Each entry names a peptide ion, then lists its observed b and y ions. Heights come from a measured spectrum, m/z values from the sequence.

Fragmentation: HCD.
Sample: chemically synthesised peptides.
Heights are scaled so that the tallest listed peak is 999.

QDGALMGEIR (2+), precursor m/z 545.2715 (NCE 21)
175.119 83 y1+
244.093 250 b2+
288.203 166 y2+
372.151 166 b4+
474.267 999 y4+
605.308 916 y5+
616.276 83 b6+
718.392 500 y6+
846.450 333 y8+

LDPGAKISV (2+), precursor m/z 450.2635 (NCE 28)
229.118 100 b2+
336.208 999 y7++
393.721 30 y8++
574.356 40 y6+
671.409 190 y7+
786.436 10 y8+

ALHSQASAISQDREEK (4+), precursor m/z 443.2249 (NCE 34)
147.113 180 y1+
185.128 110 b2+
269.143 40 b5++
276.155 150 y2+
281.153 20 y4++
304.661 10 b6++
322.187 250 b3+
348.177 20 b7++
388.195 10 y10+++
402.696 70 y6++
409.219 100 b4+
446.212 999 y7++
502.754 569 y8++
529.257 40 y14+++
537.278 240 b5+
538.273 350 y9++
561.299 180 y4+
581.789 270 y10++
608.315 210 b6+
617.307 60 y11++
676.326 200 y5+
695.347 70 b7+
724.852 20 y13++
766.384 60 b8+
804.385 170 y6+
891.417 919 y7+
1004.501 90 y8+

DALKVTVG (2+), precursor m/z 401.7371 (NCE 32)
175.108 390 y2+
187.071 729 b2+
276.155 80 y3+
300.155 350 b3+
314.687 20 b6++
375.224 60 y4+
428.250 140 b4+
503.319 410 y5+
527.319 539 b5+
616.403 320 y6+
628.366 999 b6+

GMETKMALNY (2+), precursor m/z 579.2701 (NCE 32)
182.081 999 y1+
189.069 539 b2+
296.124 460 y2+
318.112 170 b3+
409.208 80 y3+
419.159 180 b4+
547.254 120 b5+
611.286 50 y5+
678.295 220 b6+
739.381 190 y6+
749.332 579 b7+
840.428 320 y7+
862.416 509 b8+
969.471 350 y8+
976.459 180 b9+

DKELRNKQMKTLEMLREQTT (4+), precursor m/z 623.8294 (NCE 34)
120.066 999 y1+
221.113 240 y2+
244.129 190 b2+
321.682 20 b5++
373.172 170 b3+
378.704 10 b6++
424.568 50 b10+++
442.751 90 b7++
458.250 120 b11+++
486.256 40 b4+
495.945 70 b12+++
506.780 230 b8++
538.959 70 b13+++
572.301 240 b9++
582.639 40 b14+++
620.334 50 b15+++
634.315 210 y5+
636.348 460 b10++
642.357 70 b5+
672.368 100 b16+++
686.872 190 b11++
707.382 50 y17+++
715.382 180 b17+++
743.414 170 b12++
747.400 230 y6+
750.396 150 y18+++
756.400 70 b6+
758.068 370 b18+++
791.751 80 b19+++
807.935 110 b13++
873.456 100 b14++
878.440 210 y7+
884.495 90 b7+
1007.483 130 y8+
1012.553 50 b8+
1120.567 60 y9+
1143.594 50 b9+
1221.614 30 y10+

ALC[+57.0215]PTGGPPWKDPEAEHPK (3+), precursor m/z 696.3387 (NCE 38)
147.113 170 y1+
185.128 330 b2+
244.166 999 y2+
345.159 230 b3+
381.224 210 y3+
404.203 60 y7++
510.267 70 y4+
581.304 130 y5+
667.330 30 y11++
710.347 60 y6+
715.857 240 y12++
744.367 50 y13++
772.878 180 y14++
789.375 60 b15++
807.400 879 y7+
823.402 120 y15++
871.928 310 y16++
922.427 270 y8+
951.944 30 y17++
1050.521 190 y9+
1236.601 20 y10+
1333.654 120 y11+

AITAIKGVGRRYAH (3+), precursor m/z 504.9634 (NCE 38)
156.077 210 y1+
185.128 210 b2+
227.114 20 y2+
286.176 70 b3+
357.213 10 b4+
390.177 10 y3+
458.249 100 y8++
470.297 20 b5+
522.297 210 y9++
578.839 240 y10++
614.357 300 y11++
643.888 30 b12++
664.881 999 y12++
721.423 30 y13++
915.491 10 y8+

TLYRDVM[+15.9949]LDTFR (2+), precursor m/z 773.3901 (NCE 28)
175.119 240 y1+
215.139 90 b2+
322.187 60 y2+
423.235 999 y3+
534.303 50 b4+
649.330 210 b5+
651.346 70 y5+
666.324 50 y10++
895.434 60 b7+
897.450 140 y7+
1123.545 549 b9+
1371.661 50 b11+

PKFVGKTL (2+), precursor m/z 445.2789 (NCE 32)
132.102 320 y1+
226.155 999 b2+
233.150 529 y2+
329.208 140 b6++
361.245 220 y3+
373.223 509 b3+
379.732 280 b7++
396.753 320 y7++
418.266 599 y4+
472.292 190 b4+
517.334 360 y5+
529.313 110 b5+
657.408 260 b6+
664.403 899 y6+
792.498 460 y7+

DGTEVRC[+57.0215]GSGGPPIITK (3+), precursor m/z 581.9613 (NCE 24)
147.113 58 y1+
173.056 96 b2+
248.160 115 y2+
274.103 173 b3+
334.721 288 y6++
361.245 58 y3+
363.231 77 y7++
391.742 38 y8++
403.146 77 b4+
435.258 38 y9++
438.187 38 b8++
481.703 77 b9++
502.214 38 b5+
510.214 19 b10++
538.725 58 b11++
543.784 38 y11++
571.381 192 y5+
621.835 577 y12++
658.315 38 b6+
668.434 288 y6+
671.369 864 y13++
692.320 19 b14++
725.456 135 y7+
735.890 999 y14++
782.477 288 y8+
786.414 288 y15++
814.925 38 y16++
869.509 58 y9+
875.368 38 b8+
926.531 19 y10+
962.400 38 b9+
1019.421 19 b10+
1076.443 58 b11+

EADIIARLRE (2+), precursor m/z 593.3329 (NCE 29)
148.060 10 y1+
304.162 20 y2+
316.114 180 b3+
379.238 30 y6++
417.246 50 y3+
429.198 160 b4+
435.780 959 y7++
493.293 40 y8++
519.806 280 b9++
528.812 999 y9++
542.282 40 b5+
573.347 10 y4+
644.384 20 y5+
757.468 20 y6+
769.420 40 b7+
882.504 20 b8+

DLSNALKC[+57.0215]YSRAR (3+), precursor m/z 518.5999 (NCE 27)
175.119 20 y1+
229.118 140 b2+
316.150 40 b3+
406.695 30 y6++
470.743 60 y7++
527.285 140 y8++
562.803 130 y9++
619.825 250 y10++
654.822 190 b11++
663.341 999 y11++